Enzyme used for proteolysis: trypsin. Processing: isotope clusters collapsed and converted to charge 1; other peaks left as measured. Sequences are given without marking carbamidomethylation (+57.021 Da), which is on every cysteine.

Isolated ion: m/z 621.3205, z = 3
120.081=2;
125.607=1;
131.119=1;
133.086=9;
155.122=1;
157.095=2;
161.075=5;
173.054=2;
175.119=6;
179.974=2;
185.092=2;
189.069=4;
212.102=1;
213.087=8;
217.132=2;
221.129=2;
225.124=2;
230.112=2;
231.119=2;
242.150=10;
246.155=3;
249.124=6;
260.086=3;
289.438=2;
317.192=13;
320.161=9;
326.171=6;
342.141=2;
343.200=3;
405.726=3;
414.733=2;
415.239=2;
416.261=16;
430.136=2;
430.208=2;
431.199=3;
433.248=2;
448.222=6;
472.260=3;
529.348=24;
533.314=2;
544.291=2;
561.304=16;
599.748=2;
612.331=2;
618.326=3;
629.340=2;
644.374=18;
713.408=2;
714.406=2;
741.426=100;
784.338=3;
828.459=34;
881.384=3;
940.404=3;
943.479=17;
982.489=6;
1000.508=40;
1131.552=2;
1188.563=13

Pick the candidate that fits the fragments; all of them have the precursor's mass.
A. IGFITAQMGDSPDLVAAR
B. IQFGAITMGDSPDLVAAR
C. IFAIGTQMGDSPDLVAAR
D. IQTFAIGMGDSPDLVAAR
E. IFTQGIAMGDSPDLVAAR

D, IQTFAIGMGDSPDLVAAR. How many b and y ions does each candidate match? 12 for A, 13 for B, 12 for C, 16 for D and 12 for E.

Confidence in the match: 99%
Fragment ions:
- 741.426: y7
- 1000.508: y10
- 828.459: y8
- 529.348: y5
- 644.374: y6
- 943.479: y9
- 416.261: y4
- 561.304: b5
- 1188.563: y12
- 317.192: y3
- 242.150: b2
- 320.161: TFA internal
- 213.087: PD internal
- 326.171: b3-NH3
- 175.119: y1
- 982.489: y10-H2O
- 448.222: QTFA internal
- 249.124: TF internal
- 161.075: GM-CO internal
- 189.069: GM internal
- 343.200: b3
- 472.260: b4-H2O
- 260.086: GDS internal
- 246.155: y2
- 405.726: y8-H2O(2+)
- 433.248: TFAI internal
- 221.129: TF-CO internal
- 1131.552: y11
- 185.092: SP internal
- 225.124: b2-NH3
- 414.733: y8(2+)
- 230.112: QT internal
- 120.081: F immonium
- 173.054: GD internal
- 212.102: QT-H2O internal